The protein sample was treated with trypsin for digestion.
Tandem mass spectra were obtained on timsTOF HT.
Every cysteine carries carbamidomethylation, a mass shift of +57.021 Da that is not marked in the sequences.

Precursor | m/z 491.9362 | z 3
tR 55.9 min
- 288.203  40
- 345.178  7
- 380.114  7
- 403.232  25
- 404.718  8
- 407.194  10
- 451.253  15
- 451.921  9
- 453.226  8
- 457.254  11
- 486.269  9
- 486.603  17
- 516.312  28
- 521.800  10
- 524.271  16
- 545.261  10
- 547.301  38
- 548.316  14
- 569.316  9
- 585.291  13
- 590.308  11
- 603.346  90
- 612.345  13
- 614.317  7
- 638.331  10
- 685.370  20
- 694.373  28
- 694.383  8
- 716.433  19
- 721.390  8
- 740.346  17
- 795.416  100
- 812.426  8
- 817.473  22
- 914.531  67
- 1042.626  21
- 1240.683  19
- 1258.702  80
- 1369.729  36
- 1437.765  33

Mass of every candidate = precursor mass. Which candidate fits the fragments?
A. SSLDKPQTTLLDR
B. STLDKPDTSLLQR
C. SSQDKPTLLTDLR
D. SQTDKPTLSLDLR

Result: D, SQTDKPTLSLDLR.

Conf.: 99%
Annotation:
288.203,y2
403.232,y3
516.312,y4
603.346,y5
716.433,y6
817.473,y7
914.531,y8
1042.626,y9
1258.702,y11
1240.683,y11-H2O
1369.729,y12-NH3
685.370,y12-NH3^2
585.291,b11-NH3^2
345.178,int TDK